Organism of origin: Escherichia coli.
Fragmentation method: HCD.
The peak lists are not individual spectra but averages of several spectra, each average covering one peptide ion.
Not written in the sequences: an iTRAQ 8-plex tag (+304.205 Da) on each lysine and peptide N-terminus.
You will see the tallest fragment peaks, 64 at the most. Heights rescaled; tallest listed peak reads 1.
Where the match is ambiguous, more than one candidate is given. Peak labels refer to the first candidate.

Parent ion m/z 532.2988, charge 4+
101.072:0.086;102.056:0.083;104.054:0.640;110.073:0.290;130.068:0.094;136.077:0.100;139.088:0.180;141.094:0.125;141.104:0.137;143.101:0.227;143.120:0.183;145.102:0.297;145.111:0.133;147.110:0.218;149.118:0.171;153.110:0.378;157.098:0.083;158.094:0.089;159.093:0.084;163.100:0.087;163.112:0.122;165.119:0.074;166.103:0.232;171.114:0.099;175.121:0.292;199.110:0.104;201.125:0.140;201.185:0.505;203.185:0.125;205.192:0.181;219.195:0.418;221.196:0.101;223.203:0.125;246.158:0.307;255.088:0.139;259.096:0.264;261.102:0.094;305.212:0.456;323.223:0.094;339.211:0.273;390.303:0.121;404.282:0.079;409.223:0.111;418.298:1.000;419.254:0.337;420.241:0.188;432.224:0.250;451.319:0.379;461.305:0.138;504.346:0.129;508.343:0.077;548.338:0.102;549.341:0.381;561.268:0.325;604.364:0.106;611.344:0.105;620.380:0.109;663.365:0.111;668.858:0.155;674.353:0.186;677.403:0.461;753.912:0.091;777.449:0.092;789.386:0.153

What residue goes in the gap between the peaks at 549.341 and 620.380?
The residue matching the gap of 71.039 is alanine (A), residue mass 71.037.

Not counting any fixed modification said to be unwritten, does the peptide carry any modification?
No modifications to list.

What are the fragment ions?
ion	m/z
immonium E	102.056
immonium M	104.054
y_1-NH3	158.094
y_1	175.121
y_2	246.158
whole tag	305.212
a_1	390.303
b_1	418.298
y_4	432.224
b_2	549.341
y_5	561.268
y_8++	611.344
b_3	620.380
int(DKD)	663.365
y_9++	668.858
y_6	674.353
b_4	677.403
y_11++	753.912
y_7	789.386

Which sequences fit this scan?
  IMAGIDKDIEGEAR | 0.99

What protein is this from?
Energy-dependent translational throttle protein EttA (ettA, P0A9W3), residues 51 to 64.

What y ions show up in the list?
y1, y2, y4, y5, y6, y7, y8, y9 and y11.